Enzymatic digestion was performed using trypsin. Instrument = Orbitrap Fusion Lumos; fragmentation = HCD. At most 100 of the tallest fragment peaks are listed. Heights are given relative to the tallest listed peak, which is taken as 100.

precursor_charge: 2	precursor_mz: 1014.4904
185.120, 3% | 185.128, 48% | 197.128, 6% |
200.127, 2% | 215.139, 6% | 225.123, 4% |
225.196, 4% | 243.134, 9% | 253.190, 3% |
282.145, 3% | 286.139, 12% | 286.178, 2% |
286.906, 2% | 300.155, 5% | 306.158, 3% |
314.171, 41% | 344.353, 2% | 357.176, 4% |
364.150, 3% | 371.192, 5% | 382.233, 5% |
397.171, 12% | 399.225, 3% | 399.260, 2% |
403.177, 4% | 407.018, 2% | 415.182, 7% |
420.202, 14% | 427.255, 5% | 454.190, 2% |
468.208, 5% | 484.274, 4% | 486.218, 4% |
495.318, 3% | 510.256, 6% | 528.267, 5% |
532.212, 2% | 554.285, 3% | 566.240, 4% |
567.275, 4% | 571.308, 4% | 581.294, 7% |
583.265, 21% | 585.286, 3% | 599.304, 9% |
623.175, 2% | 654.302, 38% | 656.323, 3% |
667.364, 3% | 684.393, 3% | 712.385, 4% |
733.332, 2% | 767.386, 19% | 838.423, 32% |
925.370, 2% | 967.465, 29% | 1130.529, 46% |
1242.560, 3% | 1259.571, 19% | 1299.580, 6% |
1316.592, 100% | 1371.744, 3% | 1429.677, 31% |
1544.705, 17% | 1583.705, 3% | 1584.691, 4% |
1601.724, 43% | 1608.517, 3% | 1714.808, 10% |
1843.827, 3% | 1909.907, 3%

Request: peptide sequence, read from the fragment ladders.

With m/z 1014.4904 and charge 2+, the precursor has a neutral mass of 2026.966 Da.

y series | from C-terminus | start H2O + H+ (19.018):
y2 306.158: +287.140 = maybe M + R, or T + W; order not shown
y3 420.202: +114.044 = N
y4 583.265: +163.063 = Y
y5 654.302: +71.037 = A
y6 767.386: +113.084 = L/I
y7 838.423: +71.037 = A
y8 967.465: +129.042 = E
y9 1130.529: +163.064 = Y
y10 1259.571: +129.042 = E
y11 1316.592: +57.021 = G
y12 1429.677: +113.085 = L/I
y13 1544.705: +115.028 = D
y14 1601.724: +57.019 = G
y15 1714.808: +113.084 = L/I
The gap from the last y ion to the whole peptide (MH+) is 313.17, which corresponds to a gap, left open

b ladder (N-terminus first), start = proton (1.007):
b2 185.128: +184.121 = maybe A + L/I; order not shown
b3 314.171: +129.043 = E
b4 427.255: +113.084 = L/I
b5 484.274: +57.019 = G
b6 599.304: +115.030 = D
b7 712.385: +113.081 = L/I

These singly charged ions give only part of the sequence: <gap 184.121>ELGDLGEYEALAYN<gap 287.140>. Leu and Ile weigh the same, so both are written L.

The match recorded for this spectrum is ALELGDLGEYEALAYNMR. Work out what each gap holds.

184.121 Da is AL, whose residues add up to 184.121.
287.140 Da is MR, whose residues add up to 287.142.
The peptide's calculated mass is 2026.967 Da.

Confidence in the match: very high, 99%
Identified fragments:
- y2, 306.16
- y3, 420.20
- y4, 583.27
- y5, 654.30
- y6, 767.39
- y7, 838.42
- y8, 967.47
- y9, 1130.53
- y10, 1259.57
- y11, 1316.59
- y12, 1429.68
- y13, 1544.71
- y14, 1601.72
- y15, 1714.81
- b2, 185.13
- b3, 314.17
- b4, 427.26
- b5, 484.27
- b6, 599.30
- b7, 712.39
- y3-NH3, 403.18
- y4-NH3, 566.24
- y14-H2O, 1583.71
- y14-NH3, 1584.69
- b6-H2O, 581.29
- a3, 286.18
- a4, 399.26
- a6, 571.31
- a7, 684.39
- internal LE-CO, 215.14
- internal LE-H2O, 225.12
- internal LE, 243.13
- internal ELG-H2O, 282.15
- internal LGD, 286.14
- internal ELG, 300.16
- internal YEA, 364.15
- internal LGDL, 399.23
- internal ELGD, 415.18